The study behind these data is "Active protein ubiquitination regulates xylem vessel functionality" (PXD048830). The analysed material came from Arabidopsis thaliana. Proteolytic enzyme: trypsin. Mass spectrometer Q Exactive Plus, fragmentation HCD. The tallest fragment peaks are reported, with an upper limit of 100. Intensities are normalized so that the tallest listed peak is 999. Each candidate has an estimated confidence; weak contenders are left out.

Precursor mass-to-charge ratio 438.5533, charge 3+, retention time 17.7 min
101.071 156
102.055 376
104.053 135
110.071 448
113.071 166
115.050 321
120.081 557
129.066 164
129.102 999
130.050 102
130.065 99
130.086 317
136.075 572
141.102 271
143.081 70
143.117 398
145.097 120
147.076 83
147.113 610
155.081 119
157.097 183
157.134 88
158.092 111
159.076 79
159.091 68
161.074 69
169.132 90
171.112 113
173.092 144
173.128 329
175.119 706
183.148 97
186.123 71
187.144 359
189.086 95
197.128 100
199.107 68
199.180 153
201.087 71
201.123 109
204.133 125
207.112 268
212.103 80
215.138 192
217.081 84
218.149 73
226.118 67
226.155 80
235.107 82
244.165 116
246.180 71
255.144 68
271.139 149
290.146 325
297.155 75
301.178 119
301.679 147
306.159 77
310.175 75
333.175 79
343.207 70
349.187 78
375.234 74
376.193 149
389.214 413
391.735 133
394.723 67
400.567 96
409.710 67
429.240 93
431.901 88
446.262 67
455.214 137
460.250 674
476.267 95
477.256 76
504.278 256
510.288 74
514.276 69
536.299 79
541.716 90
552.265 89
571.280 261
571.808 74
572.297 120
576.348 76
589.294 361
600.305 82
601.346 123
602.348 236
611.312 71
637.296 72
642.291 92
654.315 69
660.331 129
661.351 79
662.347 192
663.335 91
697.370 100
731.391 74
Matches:
1) NPK(gg)EAAEAVDR | 99%
Precursor mass error: +0.7 ppm | Explained intensity: 22% | Bonds covered: 8 of 10 | Observed mass: 1312.638 Da
Annotation:
m/z 175.119: y1
m/z 290.146: y2
m/z 389.214: y3
m/z 460.250: y4
m/z 589.294: y5
m/z 660.331: y6
m/z 600.305: y10++
m/z 212.103: b2
m/z 654.315: b5
m/z 158.092: y1-NH3
m/z 571.280: y5-H2O
m/z 637.296: b5-NH3
m/z 102.055: Imm-E